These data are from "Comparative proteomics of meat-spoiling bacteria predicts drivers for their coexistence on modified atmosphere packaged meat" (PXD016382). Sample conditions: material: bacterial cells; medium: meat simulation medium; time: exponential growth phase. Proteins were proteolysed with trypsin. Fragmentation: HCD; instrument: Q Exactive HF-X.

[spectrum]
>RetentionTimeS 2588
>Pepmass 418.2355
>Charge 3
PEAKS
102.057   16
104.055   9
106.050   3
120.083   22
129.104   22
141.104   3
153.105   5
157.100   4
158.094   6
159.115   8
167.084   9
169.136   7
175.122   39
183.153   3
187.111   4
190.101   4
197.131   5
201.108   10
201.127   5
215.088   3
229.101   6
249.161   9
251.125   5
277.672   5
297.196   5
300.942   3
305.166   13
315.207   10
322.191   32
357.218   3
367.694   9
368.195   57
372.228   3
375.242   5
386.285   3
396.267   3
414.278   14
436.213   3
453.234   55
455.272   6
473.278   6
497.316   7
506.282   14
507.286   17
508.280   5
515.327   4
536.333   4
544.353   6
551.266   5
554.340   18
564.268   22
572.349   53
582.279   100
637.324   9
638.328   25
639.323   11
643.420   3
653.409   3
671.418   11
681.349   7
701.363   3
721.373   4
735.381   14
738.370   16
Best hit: KSVVTGVEMFR
Certainty: 0.99
Not ruled out: none
Mods: none
Formula: C55H93N15O16S
Calculated monoisotopic mass: 1251.6645 Da
Precursor mass error: +16.0 ppm
Matched intensity: 67%
Backbone bonds with an ion: 8 of 10
From protein: Elongation factor Tu (tuf, A0A1D2KGU1)
Species: Brochothrix thermosphacta
Neutral mass: 1251.685 Da
Stretches of unproven order: K1-V3
Assignments:
ion	m/z
y(1)	175.122
y(2)	322.191
y(3)	453.234
y(4)	582.279
y(5)	681.349
y(6)	738.370
b(3)	315.207
b(4)	414.278
b(5)	515.327
b(6)	572.349
b(7)	671.418
y(1)-NH3	158.094
y(2)-NH3	305.166
y(4)-H2O	564.268
b(3)-H2O	297.196
b(4)-H2O	396.267
b(5)-H2O	497.316
b(5)-H2O^2+	249.161
b(6)-H2O	554.340
b(6)-H2O^2+	277.672
b(7)-H2O	653.409
a(6)	544.353
a(7)	643.420
internal GV-CO	129.104
internal GV	157.100
internal SV-CO	159.115
internal SV	187.111
internal VT	201.127
internal VVTG	357.218
immonium E	102.057
immonium M	104.055
immonium F	120.083